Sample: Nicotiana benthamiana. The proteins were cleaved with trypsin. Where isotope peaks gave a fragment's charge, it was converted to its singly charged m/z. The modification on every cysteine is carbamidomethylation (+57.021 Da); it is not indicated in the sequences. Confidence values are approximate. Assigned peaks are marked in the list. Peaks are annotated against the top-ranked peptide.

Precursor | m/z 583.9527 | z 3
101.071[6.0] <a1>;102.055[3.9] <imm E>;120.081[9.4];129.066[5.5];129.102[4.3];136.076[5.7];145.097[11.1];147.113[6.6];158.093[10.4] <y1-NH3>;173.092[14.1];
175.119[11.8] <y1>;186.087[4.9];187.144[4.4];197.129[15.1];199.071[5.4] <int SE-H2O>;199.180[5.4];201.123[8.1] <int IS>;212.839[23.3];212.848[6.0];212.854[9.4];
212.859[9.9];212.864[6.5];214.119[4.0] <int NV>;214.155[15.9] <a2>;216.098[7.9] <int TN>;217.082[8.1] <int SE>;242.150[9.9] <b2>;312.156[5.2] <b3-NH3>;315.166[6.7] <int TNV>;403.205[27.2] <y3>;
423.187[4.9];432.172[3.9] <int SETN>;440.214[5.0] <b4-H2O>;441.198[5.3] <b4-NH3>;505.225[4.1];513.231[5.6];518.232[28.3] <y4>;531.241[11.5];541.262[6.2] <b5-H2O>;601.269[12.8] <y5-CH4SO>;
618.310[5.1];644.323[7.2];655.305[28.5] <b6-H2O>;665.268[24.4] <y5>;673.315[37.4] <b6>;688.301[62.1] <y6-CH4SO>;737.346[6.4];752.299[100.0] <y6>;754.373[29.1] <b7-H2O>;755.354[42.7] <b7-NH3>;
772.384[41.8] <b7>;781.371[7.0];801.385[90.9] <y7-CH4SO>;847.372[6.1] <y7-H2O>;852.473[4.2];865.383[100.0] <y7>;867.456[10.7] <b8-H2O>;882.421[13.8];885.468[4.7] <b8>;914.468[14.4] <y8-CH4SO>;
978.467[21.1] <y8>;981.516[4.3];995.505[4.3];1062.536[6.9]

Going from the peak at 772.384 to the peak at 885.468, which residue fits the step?
The gap is 113.084, which matches leucine or isoleucine (L/I), residue mass 113.084.

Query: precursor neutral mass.
Neutral mass = 3 × (m/z − 1.00728) = 1748.836 Da.

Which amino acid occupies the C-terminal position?
Arginine, symbol R.

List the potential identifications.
{"QISETNVILSM(ox)DNNR": "99%"}

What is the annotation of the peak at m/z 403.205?
That peak, m/z 403.205, is y3: the last 3 residues (NNR), charge 1+.

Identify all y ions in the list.
y1, y3, y4, y5, y6, y7 and y8.